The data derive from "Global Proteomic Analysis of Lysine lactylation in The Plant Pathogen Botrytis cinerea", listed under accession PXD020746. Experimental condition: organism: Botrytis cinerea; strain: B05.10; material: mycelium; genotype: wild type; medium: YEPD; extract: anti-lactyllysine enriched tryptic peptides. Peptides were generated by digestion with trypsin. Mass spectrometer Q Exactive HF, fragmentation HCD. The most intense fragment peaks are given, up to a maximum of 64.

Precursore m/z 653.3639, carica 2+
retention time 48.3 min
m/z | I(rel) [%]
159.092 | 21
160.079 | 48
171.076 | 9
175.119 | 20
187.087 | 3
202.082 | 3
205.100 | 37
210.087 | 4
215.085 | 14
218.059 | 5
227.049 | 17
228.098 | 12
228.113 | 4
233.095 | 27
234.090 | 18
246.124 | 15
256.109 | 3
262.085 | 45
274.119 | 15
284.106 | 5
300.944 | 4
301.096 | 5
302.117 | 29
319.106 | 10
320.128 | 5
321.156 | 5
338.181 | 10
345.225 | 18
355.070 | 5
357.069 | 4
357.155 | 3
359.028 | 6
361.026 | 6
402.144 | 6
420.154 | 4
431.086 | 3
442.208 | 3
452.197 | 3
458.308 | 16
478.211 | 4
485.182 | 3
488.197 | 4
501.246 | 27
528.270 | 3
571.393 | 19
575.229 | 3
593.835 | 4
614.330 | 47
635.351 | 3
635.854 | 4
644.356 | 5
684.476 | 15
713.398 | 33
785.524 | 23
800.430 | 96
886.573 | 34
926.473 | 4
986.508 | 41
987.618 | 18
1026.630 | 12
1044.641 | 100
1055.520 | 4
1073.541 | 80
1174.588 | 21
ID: TC[Carbamidomethyl]GTTTLLLGLR
Confidence: almost certain, 99%
Could also be: n/a
Modifications: carbamidomethylation on C2
Calculated monoisotopic mass: 1304.7122 Da
Precursor error: +0.8 ppm
Measured neutral mass: 1304.713 Da
Peak identities: y1 at 175.119; a2 at 234.090; b2 at 262.085; b3-18 at 301.096; b3 at 319.106; y3 at 345.225; b4-18 at 402.144; b4 at 420.154; y4 at 458.308; y5 at 571.393; y11-18^2 at 593.835; p-18^2 at 644.356; y6 at 684.476; y7 at 785.524; y8 at 886.573; y9 at 987.618; y10-18 at 1026.630; y10 at 1044.641
Further peaks fit a co-eluting peptide: MTSWSVIYYR, 2+, precursor 653.32. Ions: b2 at 233.095; b3 at 320.128; y2 at 338.181; y3 at 501.246; y4 at 614.330; y5 at 713.398; y6 at 800.430; y7 at 986.508; y8 at 1073.541; y9 at 1174.588